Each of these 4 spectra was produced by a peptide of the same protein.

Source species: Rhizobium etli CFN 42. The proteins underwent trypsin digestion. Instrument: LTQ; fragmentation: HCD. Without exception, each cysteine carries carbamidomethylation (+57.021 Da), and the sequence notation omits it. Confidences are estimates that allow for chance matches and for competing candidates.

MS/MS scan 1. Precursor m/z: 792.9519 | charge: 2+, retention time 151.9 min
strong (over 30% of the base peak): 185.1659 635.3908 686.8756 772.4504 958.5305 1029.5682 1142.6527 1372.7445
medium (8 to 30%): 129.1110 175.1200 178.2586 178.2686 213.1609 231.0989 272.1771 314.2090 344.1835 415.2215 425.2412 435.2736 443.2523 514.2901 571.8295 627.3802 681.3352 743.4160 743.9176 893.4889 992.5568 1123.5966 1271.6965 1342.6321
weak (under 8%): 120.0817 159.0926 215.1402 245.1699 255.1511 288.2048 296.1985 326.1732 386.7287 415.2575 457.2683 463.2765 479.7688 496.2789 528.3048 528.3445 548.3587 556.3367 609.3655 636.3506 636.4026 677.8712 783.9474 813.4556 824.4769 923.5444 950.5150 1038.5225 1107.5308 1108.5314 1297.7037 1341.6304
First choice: VITELAWHSLFIR
How sure: 0.99
Identified fragments: 120.0817 F immonium, 159.0926 W immonium, 175.1200 y1, 185.1659 a2, 213.1609 b2, 215.1402 int. IT, 231.0989 int. TE, 288.2048 y2, 296.1985 b3-H2O, 314.2090 b3, 326.1732 int. ITE-H2O, 344.1835 int. ITE, 386.7287 y6++, 415.2215 int. TELA, 415.2575 a4, 425.2412 b4-H2O, 435.2736 y3, 443.2523 b4, 457.2683 int. ITEL, 479.7688 y7++, 528.3445 a5, 548.3587 y4, 556.3367 b5, 571.8295 y9++, 609.3655 b6-H2O, 627.3802 b6, 635.3908 y5, 636.3506 y10++, 677.8712 y11-H2O++, 686.8756 y11++, 743.4160 y12++, 743.9176 y12++ 13C, 772.4504 y6, 783.9474 precursor-H2O++, 813.4556 b7, 950.5150 b8, 958.5305 y7, 1029.5682 y8, 1142.6527 y9, 1271.6965 y10, 1297.7037 b11, 1372.7445 y11

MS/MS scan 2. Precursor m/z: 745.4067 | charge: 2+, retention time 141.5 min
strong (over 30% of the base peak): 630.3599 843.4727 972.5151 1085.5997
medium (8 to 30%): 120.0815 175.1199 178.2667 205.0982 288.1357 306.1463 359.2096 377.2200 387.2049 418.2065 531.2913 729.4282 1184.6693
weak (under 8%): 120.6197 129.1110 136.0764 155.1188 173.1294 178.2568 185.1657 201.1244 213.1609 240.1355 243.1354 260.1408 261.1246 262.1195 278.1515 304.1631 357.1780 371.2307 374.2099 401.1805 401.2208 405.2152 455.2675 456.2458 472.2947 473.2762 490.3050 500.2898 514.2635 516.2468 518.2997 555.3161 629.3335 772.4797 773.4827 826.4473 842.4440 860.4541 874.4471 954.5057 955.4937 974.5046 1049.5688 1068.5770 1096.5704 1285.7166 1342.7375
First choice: FGTVLENVVLNER
How sure: 0.99
Identified fragments: 120.0815 F immonium, 173.1294 int. TV-CO, 175.1199 y1, 185.1657 int. VL-CO, 201.1244 int. TV, 205.0982 b2, 213.1609 int. VL, 243.1354 int. LE, 278.1515 a3, 288.1357 b3-H2O, 304.1631 y2, 306.1463 b3, 357.1780 int. LEN, 371.2307 int. GTVL, 377.2200 a4, 387.2049 b4-H2O, 401.1805 y3-NH3, 405.2152 b4, 418.2065 y3, 456.2458 int. VLEN, 490.3050 a5, 500.2898 b5-H2O, 514.2635 y4-NH3, 518.2997 b5, 531.2913 y4, 629.3335 b6-H2O, 630.3599 y5, 729.4282 y6, 826.4473 y7-NH3, 842.4440 b8-H2O, 843.4727 y7, 860.4541 b8, 954.5057 y8-H2O, 955.4937 y8-NH3, 972.5151 y8, 1068.5770 y9-NH3, 1085.5997 y9, 1184.6693 y10, 1285.7166 y11, 1342.7375 y12

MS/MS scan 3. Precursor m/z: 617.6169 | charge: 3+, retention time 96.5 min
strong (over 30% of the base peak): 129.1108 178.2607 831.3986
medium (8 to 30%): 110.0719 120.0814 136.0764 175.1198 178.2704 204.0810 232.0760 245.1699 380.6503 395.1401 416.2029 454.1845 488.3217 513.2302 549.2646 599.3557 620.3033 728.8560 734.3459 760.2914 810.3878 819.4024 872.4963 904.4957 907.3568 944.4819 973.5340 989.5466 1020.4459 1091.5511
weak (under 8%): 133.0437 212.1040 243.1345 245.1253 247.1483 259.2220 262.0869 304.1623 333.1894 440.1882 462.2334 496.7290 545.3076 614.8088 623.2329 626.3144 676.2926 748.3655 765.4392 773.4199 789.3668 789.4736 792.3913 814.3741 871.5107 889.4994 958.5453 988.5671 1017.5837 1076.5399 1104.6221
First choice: CAYPMHFIPNASETGR
How sure: 0.99
Identified fragments: 110.0719 H immonium, 120.0814 F immonium, 133.0437 a1, 136.0764 Y immonium, 175.1198 y1, 204.0810 a2, 212.1040 int. PN, 232.0760 b2, 333.1894 y3, 380.6503 b6++, 395.1401 b3, 416.2029 y8++, 454.1845 b7++, 462.2334 y4, 513.2302 int. PMHF, 549.2646 y5, 614.8088 y11++, 620.3033 y6, 623.2329 b5, 626.3144 int. PMHFI, 728.8560 y13++, 734.3459 y7, 760.2914 b6, 810.3878 y14++, 814.3741 y8-NH3, 831.3986 y8, 907.3568 b7, 944.4819 y9, 1020.4459 b8, 1091.5511 y10

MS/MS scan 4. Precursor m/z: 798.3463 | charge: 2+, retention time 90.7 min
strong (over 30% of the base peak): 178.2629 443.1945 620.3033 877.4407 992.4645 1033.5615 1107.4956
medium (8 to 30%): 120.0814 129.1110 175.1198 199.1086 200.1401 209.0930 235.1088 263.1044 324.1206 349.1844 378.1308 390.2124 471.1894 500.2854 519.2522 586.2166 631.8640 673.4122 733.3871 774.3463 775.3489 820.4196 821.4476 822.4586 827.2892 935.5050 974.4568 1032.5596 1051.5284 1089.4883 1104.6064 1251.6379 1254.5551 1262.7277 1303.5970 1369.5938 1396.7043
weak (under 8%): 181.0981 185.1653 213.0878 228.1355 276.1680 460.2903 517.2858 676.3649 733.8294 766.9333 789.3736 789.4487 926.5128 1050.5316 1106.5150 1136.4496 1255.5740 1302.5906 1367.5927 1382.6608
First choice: EPDFDDGSLTENTR
How sure: 0.99
Identified fragments: 120.0814 F immonium, 175.1198 y1, 199.1086 a2, 209.0930 b2-H2O, 213.0878 int. PD, 235.1088 int. DF-CO, 263.1044 int. DF, 276.1680 y2, 324.1206 b3-H2O, 378.1308 int. DFD, 390.2124 y3, 471.1894 b4-H2O, 519.2522 y4, 586.2166 b5-H2O, 620.3033 y5, 733.3871 y6, 733.8294 y13++, 820.4196 y7, 877.4407 y8, 974.4568 y9-H2O, 992.4645 y9, 1089.4883 y10-H2O, 1107.4956 y10, 1254.5551 y11, 1369.5938 y12

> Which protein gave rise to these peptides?
Phosphoenolpyruvate carboxykinase (ATP) (pckA, Q2KE66).

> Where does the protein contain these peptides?
VITELAWHSLFIR (126-138), FGTVLENVVLNER (295-307), EPDFDDGSLTENTR (309-322), CAYPMHFIPNASETGR (323-338).

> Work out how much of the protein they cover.
Covered: 56 of 536 residues = 10%.